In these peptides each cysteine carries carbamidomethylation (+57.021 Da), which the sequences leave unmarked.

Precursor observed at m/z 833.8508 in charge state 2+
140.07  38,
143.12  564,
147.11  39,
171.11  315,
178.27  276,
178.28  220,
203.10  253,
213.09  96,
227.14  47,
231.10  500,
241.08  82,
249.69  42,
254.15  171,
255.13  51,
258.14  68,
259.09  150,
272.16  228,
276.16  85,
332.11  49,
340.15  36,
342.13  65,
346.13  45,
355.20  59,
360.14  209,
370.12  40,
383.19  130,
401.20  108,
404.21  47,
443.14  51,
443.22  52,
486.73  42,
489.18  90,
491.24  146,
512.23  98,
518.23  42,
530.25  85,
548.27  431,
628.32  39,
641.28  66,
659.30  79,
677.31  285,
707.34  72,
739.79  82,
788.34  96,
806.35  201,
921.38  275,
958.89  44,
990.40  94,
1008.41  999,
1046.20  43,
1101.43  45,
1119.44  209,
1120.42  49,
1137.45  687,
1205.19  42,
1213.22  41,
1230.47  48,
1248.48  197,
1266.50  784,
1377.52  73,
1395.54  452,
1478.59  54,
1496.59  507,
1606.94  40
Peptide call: AVTEEESDEEGSQEK, 0.99
Mods: none
Mass error: +1.0 ppm
Bond coverage: 13 of 14
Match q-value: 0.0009
Organism: Homo sapiens
Neutral mass: 1665.687 Da
Specificity: one end was not made by the enzyme
Order not shown by the fragments: A1-V2
Assignments:
m/z 143.12: a(2)
m/z 147.11: y(1)
m/z 171.11: b(2)
m/z 203.10: int. TE-CO
m/z 213.09: int. TE-H2O
m/z 231.10: int. TE
m/z 241.08: int. EE-H2O
m/z 254.15: b(3)-H2O
m/z 258.14: y(2)-H2O
m/z 259.09: int. EE
m/z 272.16: b(3)
m/z 276.16: y(2)
m/z 332.11: int. ESD
m/z 342.13: int. TEE-H2O
m/z 346.13: int. EES
m/z 360.14: int. TEE
m/z 383.19: b(4)-H2O
m/z 401.20: b(4)
m/z 404.21: y(3)
m/z 489.18: int. TEEE
m/z 491.24: y(4)
m/z 512.23: b(5)-H2O
m/z 530.25: b(5)
m/z 548.27: y(5)
m/z 641.28: b(6)-H2O
m/z 677.31: y(6)
m/z 739.79: y(13)-H2O++
m/z 788.34: y(7)-H2O
m/z 806.35: y(7)
m/z 921.38: y(8)
m/z 990.40: b(9)
m/z 1008.41: y(9)
m/z 1101.43: b(10)-H2O
m/z 1119.44: b(10)
m/z 1137.45: y(10)
m/z 1248.48: y(11)-H2O
m/z 1266.50: y(11)
m/z 1377.52: y(12)-H2O
m/z 1395.54: y(12)
m/z 1478.59: y(13)-H2O
m/z 1496.59: y(13)

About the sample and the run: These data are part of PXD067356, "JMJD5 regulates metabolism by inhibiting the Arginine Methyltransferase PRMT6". The study covers Homo sapiens and Mus musculus. Sample conditions: genotype: JMJD5 catalytically dead mutant. Proteins were proteolysed with trypsin. Data were collected with HCD fragmentation on Orbitrap Fusion Lumos.